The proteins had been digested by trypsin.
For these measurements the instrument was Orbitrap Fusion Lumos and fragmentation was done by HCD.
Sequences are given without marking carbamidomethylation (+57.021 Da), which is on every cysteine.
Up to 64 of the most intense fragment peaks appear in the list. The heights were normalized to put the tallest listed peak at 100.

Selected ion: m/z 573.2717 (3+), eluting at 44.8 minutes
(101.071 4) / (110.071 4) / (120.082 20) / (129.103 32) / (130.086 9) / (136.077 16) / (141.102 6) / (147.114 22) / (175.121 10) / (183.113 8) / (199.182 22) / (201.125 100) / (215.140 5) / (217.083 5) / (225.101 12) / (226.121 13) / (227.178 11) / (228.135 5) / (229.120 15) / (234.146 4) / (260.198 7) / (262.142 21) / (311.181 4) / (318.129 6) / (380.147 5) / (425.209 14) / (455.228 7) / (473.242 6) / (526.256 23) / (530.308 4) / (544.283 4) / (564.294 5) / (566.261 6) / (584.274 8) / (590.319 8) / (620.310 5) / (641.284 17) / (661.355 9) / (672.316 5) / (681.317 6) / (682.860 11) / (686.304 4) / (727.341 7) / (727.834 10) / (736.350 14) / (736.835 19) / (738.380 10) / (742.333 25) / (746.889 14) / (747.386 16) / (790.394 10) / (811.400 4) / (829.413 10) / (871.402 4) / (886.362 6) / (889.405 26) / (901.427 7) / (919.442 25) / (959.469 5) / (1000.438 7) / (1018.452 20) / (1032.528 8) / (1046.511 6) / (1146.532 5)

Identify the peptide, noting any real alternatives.
DLQTNKEFTDTYDK
Estimated confidence: 99%

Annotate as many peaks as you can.
101.07 immonium Q; 120.08 immonium F; 129.10 y1-H2O; 130.09 y1-NH3; 136.08 immonium Y; 147.11 y1; 201.13 a2; 217.08 internal TD; 229.12 b2; 262.14 y2; 380.15 internal DTY; 425.21 y3; 473.24 internal TNKE; 526.26 y4; 641.28 y5; 672.32 y11-H2O 2+; 681.32 y11 2+; 736.35 y12-H2O 2+; 736.84 y12-NH3 2+; 742.33 y6; 811.40 b7-H2O; 829.41 b7; 871.40 y7-H2O; 889.41 y7; 959.47 b8-NH3; 1000.44 y8-H2O; 1018.45 y8; 1146.53 y9

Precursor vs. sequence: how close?
The theoretical m/z is 573.2687, which gives an error of +5.2 ppm.

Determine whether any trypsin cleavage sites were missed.
The number of missed sites is 1: after K6.